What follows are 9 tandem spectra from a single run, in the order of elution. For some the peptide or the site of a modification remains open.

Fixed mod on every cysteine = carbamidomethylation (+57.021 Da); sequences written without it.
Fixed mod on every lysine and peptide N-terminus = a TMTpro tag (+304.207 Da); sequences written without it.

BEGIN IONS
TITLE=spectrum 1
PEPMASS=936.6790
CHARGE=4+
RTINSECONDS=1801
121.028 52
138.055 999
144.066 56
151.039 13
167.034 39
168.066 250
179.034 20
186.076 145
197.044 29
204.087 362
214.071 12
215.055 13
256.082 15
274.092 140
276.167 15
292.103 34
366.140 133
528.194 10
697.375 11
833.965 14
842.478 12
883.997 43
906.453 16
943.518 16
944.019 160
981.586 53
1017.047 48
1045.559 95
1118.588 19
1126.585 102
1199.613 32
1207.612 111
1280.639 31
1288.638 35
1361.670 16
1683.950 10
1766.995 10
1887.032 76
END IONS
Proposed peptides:
1. KEDALN[Glycan:HexNAc4Hex5Fuc1NeuAc1]ETR - strong
Matched intensity: 89%; Cleavages seen: 2 of 8; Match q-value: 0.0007; Taxon: Homo sapiens; Residues the ladder does not order: K1-D3, A4-E7, T8-R9
Ion assignments: 138.055 [oxonium HexNAc fragment]; 204.087 [oxonium HexNAc]; 168.066 [oxonium HexNAc-2H2O]; 944.019 [Y1++]; 186.076 [oxonium HexNAc-H2O]; 274.092 [oxonium NeuAc-H2O]; 366.140 [oxonium HexHexNAc]; 1207.612 [Y4++]; 1126.585 [Y3++]; 1045.559 [Y2++]; 1887.032 [Y1+]; 144.066 [oxonium HexNAc fragment]; 981.586 [b3+]; 1017.047 [Y1+Fuc++]; 1288.638 [Y5++]; 292.103 [oxonium NeuAc]; 1118.588 [Y2+Fuc++]; 276.167 [y2+]; 842.478 [Y0++]; 697.375 [Y2+++]; 1683.950 [Y0+]; 528.194 [oxonium Hex2HexNAc]

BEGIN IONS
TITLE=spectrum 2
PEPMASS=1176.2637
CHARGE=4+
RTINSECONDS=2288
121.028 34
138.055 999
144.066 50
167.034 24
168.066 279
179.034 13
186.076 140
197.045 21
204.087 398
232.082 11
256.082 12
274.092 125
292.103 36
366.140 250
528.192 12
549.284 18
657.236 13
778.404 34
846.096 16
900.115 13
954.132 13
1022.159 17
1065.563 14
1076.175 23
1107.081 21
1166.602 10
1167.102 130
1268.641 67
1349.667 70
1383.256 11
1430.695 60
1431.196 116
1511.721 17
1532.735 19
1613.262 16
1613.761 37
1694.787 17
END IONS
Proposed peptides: no peptide assigned

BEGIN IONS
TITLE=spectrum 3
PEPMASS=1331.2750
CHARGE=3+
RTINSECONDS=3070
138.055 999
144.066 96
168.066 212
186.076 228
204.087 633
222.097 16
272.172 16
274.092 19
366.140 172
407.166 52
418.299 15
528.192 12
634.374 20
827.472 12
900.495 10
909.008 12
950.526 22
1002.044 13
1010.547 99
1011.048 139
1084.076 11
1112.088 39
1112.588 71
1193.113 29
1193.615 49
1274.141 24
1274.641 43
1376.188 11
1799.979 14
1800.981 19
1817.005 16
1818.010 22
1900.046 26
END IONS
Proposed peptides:
1. ITDIENGSLANIPR carrying about 2175 Da of N-glycan of unsettled composition - strong
Ion assignments: 138.055 [oxonium HexNAc fragment]; 204.087 [oxonium HexNAc]; 186.076 [oxonium HexNAc-H2O]; 168.066 [oxonium HexNAc-2H2O]; 366.140 [oxonium HexHexNAc]; 1011.048 [Y1++ isotope]; 1010.547 [Y1++]; 144.066 [oxonium HexNAc fragment]; 1112.588 [Y2++ isotope]; 1193.615 [Y3++ isotope]; 1274.641 [Y4++ isotope]; 1112.088 [Y2++]; 1193.113 [Y3++]; 1274.141 [Y4++]; 1818.010 [Y0+ isotope]; 634.374 [b3+]; 1817.005 [Y0+]; 272.172 [y2+]; 418.299 [b1+]; 827.472 [y8+]; 528.192 [oxonium Hex2HexNAc]; 909.008 [Y0++]

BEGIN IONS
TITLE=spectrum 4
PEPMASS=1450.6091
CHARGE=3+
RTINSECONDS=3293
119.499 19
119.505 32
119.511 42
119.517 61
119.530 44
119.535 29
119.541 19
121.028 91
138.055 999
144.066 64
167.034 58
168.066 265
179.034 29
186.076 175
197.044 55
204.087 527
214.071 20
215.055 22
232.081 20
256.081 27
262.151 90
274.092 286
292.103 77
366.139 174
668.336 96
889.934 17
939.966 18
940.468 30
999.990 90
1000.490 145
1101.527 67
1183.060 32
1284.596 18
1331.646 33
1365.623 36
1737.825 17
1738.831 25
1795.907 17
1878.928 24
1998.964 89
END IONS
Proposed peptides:
1. FENQTGFPPPDSR carrying about 2554 Da of N-glycan of unsettled composition - strong
Ion assignments: 138.055 [oxonium HexNAc fragment]; 204.087 [oxonium HexNAc]; 274.092 [oxonium NeuAc-H2O]; 168.066 [oxonium HexNAc-2H2O]; 186.076 [oxonium HexNAc-H2O]; 366.139 [oxonium HexHexNAc]; 1000.490 [Y1++ isotope]; 668.336 [y6+]; 262.151 [y2+]; 999.990 [Y1++]; 1998.964 [Y1+]; 292.103 [oxonium NeuAc]; 1101.527 [y10+]; 144.066 [oxonium HexNAc fragment]; 1795.907 [Y0+]

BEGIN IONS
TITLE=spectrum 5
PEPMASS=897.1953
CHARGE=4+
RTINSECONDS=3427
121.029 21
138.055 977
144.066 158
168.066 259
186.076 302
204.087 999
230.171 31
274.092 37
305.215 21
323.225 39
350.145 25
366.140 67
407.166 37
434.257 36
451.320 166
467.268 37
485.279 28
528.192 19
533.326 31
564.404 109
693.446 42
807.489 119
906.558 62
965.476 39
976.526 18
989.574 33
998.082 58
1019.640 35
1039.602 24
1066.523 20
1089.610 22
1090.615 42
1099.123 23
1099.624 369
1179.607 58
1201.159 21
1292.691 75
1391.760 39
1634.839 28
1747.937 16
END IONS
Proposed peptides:
1. EVNDTLLVNELK with an N-glycan of about 1591 Da, composition not settled - strong
Ion assignments: 204.087 [oxonium HexNAc]; 138.055 [oxonium HexNAc fragment]; 1099.624 [Y1++]; 186.076 [oxonium HexNAc-H2O]; 168.066 [oxonium HexNAc-2H2O]; 451.320 [y1+]; 144.066 [oxonium HexNAc fragment]; 807.489 [y4+]; 564.404 [y2+]; 366.140 [oxonium HexHexNAc]; 906.558 [y5+]; 998.082 [Y0++]; 693.446 [y3+]; 434.257 [b1+]; 1019.640 [y6+]; 533.326 [b2+]; 1089.610 [b7+]; 1201.159 [Y2++]; 305.215 [cleaved tag]; 528.192 [oxonium Hex2HexNAc]; 976.526 [b6+]

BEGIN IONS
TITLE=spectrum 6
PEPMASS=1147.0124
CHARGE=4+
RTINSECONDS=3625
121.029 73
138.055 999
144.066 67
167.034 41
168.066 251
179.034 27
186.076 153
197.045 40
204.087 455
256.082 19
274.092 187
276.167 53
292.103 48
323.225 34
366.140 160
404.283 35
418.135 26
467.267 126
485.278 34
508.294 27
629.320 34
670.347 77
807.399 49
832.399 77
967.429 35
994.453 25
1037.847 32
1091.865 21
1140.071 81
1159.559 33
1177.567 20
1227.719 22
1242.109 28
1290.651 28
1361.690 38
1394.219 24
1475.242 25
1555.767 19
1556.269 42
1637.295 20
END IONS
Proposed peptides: none found

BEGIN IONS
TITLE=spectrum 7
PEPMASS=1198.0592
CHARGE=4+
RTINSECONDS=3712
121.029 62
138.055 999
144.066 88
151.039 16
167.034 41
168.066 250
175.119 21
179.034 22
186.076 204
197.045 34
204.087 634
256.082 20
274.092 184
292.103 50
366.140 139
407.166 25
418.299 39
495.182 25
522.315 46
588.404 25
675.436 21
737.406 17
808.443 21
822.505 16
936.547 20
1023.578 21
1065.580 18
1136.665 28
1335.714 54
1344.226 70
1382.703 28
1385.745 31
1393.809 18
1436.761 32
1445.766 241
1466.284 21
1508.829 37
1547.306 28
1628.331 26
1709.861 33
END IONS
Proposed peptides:
1. LGLSFNSISAVDN[Glycan:HexNAc5Hex4Fuc1NeuAc1]GSLANTPHLR at M+1 - strong
Matched intensity: 88%; Cleavages seen: 14 of 22; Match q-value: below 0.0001; Taxon: Homo sapiens; Residues the ladder does not order: G2-L3, S9-V11, G14-L16, N18-T19, P20-L22
Ion assignments: 138.055 [oxonium HexNAc fragment]; 204.087 [oxonium HexNAc]; 168.066 [oxonium HexNAc-2H2O]; 1445.766 [Y1++]; 186.076 [oxonium HexNAc-H2O]; 274.092 [oxonium NeuAc-H2O]; 366.140 [oxonium HexHexNAc]; 144.066 [oxonium HexNAc fragment]; 1344.226 [Y0++]; 292.103 [oxonium NeuAc]; 522.315 [y4+]; 418.299 [b1+]; 1508.829 [b12+]; 1136.665 [b8+]; 1547.306 [Y2++]; 1628.331 [Y3++]; 588.404 [b3+]; 1023.578 [b7+]; 675.436 [b4+]; 808.443 [y7+]; 175.119 [y1+]; 936.547 [b6+]; 1065.580 [y10+]; 1393.809 [b11+]; 737.406 [y6+]; 822.505 [b5+]

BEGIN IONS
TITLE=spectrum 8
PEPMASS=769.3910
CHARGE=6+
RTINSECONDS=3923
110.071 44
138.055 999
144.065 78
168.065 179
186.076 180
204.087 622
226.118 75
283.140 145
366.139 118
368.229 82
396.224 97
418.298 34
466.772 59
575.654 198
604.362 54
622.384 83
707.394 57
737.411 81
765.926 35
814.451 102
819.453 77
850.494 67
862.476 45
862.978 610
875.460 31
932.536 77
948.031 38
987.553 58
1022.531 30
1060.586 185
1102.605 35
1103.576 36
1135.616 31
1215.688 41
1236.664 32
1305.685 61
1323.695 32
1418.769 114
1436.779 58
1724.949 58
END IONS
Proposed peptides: no confident match

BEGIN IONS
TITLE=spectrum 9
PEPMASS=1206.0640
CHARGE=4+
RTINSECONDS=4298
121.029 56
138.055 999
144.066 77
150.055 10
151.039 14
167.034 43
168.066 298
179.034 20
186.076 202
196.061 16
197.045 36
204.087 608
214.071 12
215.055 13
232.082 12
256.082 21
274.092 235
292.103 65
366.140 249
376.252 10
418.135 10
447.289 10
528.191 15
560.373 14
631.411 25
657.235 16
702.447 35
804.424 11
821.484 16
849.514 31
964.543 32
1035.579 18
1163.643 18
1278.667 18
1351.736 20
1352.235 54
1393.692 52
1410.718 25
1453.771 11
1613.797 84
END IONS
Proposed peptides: unknown

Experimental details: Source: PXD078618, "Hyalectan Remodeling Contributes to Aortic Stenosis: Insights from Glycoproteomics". The sample material stems from Homo sapiens. Conditions of this sample: material: aortic valve leaflet; extract: guanidine HCl extract, glycopeptide enriched (HILIC-Z); multiplexed groups: control valve, noncalcified and calcified regions of diseased valve, pooled reference. Digestion enzyme: trypsin. Measured on Orbitrap Ascend (HCD).